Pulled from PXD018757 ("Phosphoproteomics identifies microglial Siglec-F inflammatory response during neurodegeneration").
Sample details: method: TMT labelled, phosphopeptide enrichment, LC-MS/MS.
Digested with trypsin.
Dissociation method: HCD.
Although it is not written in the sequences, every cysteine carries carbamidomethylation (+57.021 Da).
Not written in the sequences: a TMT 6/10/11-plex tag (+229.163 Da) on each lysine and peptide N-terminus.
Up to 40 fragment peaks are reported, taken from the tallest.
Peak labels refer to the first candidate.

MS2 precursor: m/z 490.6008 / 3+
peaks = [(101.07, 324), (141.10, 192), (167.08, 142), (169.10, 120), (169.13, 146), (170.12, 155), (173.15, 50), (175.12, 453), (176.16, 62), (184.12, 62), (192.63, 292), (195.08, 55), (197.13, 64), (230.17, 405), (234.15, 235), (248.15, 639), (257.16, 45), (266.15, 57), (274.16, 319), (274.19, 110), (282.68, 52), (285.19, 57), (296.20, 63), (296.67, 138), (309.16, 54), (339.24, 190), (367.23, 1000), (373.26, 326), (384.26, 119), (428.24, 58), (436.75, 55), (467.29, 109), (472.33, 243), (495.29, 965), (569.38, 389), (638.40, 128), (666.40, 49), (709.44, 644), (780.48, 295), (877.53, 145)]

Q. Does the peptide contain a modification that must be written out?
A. Yes, it carries phosphorylation on S6.

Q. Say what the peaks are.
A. {"b1": 367.23, "b2": 495.29, "y7-H3PO4": 709.44, "b2^2+": 248.15, "y1": 175.12, "whole tag": 230.17, "y5": 569.38, "y3": 373.26, "immonium Q": 101.07, "y8-H3PO4": 780.48, "y4": 472.33, "int. PA-CO": 141.10, "a1": 339.24, "int. PV-CO": 169.13, "y9-H3PO4": 877.53, "b3^2+": 296.67, "y6-H3PO4": 638.40, "int. PA": 169.10, "y2": 274.19, "a2": 467.29, "int. PV": 197.13, "int. PVV": 296.20, "b1^2+": 184.12, "y5^2+": 285.19, "y2-NH3": 257.16}

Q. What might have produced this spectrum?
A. HQPAAS(+79.97)PVVVR
Conf.: 0.99

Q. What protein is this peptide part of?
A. Myelin-associated oligodendrocyte basic protein (Mobp, Q9D2P8), residues 80 to 90.

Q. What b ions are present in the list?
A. b1, b2 and b3.

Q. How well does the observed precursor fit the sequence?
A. m/z (calc) = 490.5991; error = +3.5 ppm.